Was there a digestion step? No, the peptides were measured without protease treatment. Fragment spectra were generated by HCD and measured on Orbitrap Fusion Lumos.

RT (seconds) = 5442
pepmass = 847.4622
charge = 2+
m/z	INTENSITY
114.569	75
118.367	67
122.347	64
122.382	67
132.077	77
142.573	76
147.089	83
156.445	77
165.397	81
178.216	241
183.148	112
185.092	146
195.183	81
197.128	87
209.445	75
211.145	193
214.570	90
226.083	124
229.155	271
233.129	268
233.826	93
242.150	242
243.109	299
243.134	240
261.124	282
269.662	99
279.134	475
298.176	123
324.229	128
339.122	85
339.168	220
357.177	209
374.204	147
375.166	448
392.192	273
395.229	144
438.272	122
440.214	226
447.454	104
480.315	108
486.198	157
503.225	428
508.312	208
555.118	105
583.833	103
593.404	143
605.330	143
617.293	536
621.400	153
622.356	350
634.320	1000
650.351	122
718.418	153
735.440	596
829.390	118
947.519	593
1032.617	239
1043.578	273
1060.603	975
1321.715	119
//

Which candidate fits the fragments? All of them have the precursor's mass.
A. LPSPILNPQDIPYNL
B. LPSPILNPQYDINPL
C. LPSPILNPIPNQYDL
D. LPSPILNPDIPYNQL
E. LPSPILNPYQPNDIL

The answer is LPSPILNPDIPYNQL, option D. Compare the matched b and y ions: 6 for A, 7 for B, 6 for C, 10 for D and 6 for E.

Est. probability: 99%
Matched peaks:
374.204: y3
634.320: y5
211.145: b2
298.176: b3
395.229: b4
508.312: b5
621.400: b6
735.440: b7
947.519: b9
1060.603: b10
242.150: y2-H2O
243.134: y2-NH3
357.177: y3-NH3
617.293: y5-NH3
718.418: b7-NH3
1043.578: b10-NH3
183.148: a2
480.315: a5
593.404: a6
185.092: int(PS)
233.129: int(PY-CO)
243.109: int(NQ)
261.124: int(PY)
324.229: int(PIL)
375.166: int(PYN)
438.272: int(PILN)
440.214: int(LNPD)
503.225: int(PYNQ)
622.356: int(PSPILN)
650.351: int(PILNPD)